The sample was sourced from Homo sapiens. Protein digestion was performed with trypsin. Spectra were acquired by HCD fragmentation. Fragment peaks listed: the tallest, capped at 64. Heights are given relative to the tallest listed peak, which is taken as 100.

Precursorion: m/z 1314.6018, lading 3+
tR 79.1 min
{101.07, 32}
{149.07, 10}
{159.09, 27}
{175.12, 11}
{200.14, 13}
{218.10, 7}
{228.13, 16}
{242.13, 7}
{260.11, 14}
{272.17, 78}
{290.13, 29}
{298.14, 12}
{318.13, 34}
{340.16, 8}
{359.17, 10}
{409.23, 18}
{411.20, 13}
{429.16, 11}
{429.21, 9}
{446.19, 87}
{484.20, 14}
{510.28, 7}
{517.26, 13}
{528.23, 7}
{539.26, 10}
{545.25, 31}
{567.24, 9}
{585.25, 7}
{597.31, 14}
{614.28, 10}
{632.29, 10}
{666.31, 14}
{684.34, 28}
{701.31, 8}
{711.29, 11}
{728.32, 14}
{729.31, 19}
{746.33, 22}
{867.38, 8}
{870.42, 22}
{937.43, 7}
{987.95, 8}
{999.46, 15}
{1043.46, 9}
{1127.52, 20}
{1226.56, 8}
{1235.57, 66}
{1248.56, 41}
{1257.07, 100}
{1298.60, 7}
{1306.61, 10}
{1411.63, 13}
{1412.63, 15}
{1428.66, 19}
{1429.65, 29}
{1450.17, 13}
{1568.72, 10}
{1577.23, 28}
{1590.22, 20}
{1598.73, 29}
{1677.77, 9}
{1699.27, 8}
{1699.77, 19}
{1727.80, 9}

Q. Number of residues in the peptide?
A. Peptide length = 37 residues.

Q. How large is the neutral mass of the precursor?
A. 3940.784 Da = 3 × (m/z − 1.00728).

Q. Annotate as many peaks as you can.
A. {"175.12": "y1", "272.17": "y2", "409.23": "y3", "510.28": "y4", "597.31": "y5", "684.34": "y6", "870.42": "y7", "999.46": "y8", "1428.66": "y12", "937.43": "y17^2+", "987.95": "y18^2+", "1257.07": "y24^2+", "1306.61": "y25^2+", "1450.17": "y28^2+", "1598.73": "y31^2+", "1699.27": "y33^2+", "318.13": "b2", "446.19": "b3", "545.25": "b4", "632.29": "b5", "746.33": "b6", "1043.46": "b9", "1248.56": "y24-NH3^2+", "1590.22": "y31-NH3^2+", "429.16": "b3-NH3", "528.23": "b4-NH3", "614.28": "b5-H2O", "728.32": "b6-H2O", "729.31": "b6-NH3", "1411.63": "b13-H2O", "290.13": "a2", "517.26": "a4", "200.14": "int(QV-CO)", "228.13": "int(QV)", "260.11": "int(MQ)", "298.14": "int(PEA)", "340.16": "int(PGGQ)", "359.17": "int(MQV)", "411.20": "int(PGGQA)", "429.21": "int(QVSN)", "484.20": "int(PEAGE)", "539.26": "int(PGGQAQ)", "585.25": "int(PEAGET)", "101.07": "immonium Q", "159.09": "immonium W", "1412.63": "b13-H2O isotope", "1429.65": "y12 isotope", "1699.77": "y33^2+ isotope"}

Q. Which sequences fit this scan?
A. WMQVSNPEAGETVPGGQAQTGASTESGRQ[Deamidated]EWSSTHPR
How sure: fairly high
Could also be: WMQVSNPEAGETVPGGQAQTGASTESGR[Deamidated]QEWSSTHPR, very low
Same sequence; the site is what is uncertain.

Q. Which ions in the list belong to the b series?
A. b2, b3, b4, b5, b6 and b9.

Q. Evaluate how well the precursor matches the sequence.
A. The calculated m/z equals 1314.5963; accordingly, the error equals +4.2 ppm.

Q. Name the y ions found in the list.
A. y1, y2, y3, y4, y5, y6, y7, y8, y12, y17, y18, y24, y25, y28, y31 and y33.